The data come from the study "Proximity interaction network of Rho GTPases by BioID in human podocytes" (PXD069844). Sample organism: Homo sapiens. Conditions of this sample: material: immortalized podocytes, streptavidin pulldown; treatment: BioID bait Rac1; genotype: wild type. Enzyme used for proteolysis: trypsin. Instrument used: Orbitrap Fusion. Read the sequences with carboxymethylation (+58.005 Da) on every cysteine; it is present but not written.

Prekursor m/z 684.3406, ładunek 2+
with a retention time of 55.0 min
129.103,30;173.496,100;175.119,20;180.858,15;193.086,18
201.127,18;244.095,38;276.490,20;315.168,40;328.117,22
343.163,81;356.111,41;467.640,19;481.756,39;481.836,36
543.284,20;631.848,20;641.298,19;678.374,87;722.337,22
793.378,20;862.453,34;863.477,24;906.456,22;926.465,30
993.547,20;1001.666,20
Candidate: [Formyl]-TNVVTM[Oxidation]PTAHPR - fair; alternatively T[Formyl]NVVTM[Oxidation]PTAHPR - speculative
Fragment annotation, assuming the first: 678.374 is y6; 343.163 is b3; 315.168 is a3; 244.095 is b2; 926.465 is y8; 175.119 is y1; 543.284 is b5